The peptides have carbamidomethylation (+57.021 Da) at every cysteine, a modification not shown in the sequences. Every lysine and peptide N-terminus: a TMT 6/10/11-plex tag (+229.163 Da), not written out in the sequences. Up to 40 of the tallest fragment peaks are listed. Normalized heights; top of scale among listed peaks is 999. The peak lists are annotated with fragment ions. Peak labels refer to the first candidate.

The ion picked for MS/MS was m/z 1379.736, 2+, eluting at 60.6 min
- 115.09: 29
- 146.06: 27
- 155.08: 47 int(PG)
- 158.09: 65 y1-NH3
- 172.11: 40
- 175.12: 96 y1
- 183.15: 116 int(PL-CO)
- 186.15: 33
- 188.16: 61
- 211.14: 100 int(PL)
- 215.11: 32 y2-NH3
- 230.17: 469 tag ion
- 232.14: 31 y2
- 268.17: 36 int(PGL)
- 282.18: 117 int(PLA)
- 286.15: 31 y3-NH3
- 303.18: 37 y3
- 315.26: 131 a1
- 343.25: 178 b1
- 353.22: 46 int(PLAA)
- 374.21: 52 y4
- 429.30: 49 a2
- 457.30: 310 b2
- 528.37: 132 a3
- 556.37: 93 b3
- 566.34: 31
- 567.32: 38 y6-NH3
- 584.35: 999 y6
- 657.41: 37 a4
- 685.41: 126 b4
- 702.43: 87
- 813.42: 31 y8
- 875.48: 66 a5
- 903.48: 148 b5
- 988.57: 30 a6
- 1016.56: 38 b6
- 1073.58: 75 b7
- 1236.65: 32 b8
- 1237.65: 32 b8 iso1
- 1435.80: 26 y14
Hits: {"LNVEW[+31.9898]LGYSPGLLLENDPLAAGR": "90%"}
Molecular formula: C122[13C]4H197N30[15N]O38 | Precursor neutral mass: 2757.457 Da

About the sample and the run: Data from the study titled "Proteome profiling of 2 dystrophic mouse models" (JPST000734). The sample was prepared from Mus musculus. Recorded for this sample: strain: C57BL/6 background; material: tibialis anterior muscle; health: mixed: healthy and Duchenne muscular dystrophy models; multiplexed genotypes: wild type, mdx, mdx52 (3 mice each); fraction: IEF fraction 23. Protein digestion was performed with trypsin. Instrument: Q Exactive, HCD.